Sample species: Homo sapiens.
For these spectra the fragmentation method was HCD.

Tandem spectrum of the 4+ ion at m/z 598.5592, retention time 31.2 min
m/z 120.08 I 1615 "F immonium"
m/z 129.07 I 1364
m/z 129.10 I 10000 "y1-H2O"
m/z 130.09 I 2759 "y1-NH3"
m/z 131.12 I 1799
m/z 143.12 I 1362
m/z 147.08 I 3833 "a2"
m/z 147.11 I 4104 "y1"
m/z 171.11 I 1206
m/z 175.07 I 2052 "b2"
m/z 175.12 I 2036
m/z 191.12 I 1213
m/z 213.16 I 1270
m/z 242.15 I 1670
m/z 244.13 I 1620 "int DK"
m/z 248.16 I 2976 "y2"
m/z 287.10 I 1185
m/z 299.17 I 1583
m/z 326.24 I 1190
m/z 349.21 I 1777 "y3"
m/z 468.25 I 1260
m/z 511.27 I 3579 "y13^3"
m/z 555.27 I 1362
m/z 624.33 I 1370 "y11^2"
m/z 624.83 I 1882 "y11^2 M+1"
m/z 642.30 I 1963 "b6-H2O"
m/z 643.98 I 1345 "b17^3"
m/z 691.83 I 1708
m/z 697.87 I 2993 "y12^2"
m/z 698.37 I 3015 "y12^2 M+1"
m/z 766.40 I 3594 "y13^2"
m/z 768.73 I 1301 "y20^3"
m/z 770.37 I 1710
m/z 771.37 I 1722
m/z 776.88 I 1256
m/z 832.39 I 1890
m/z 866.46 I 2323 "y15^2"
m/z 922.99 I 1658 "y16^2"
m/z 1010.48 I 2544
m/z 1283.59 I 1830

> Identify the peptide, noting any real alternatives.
{"SSEDKITVHFINRDGETLTTK": "99%"}

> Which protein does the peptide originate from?
Adrenodoxin, mitochondrial (FDX1, P10109), residues 62 to 82.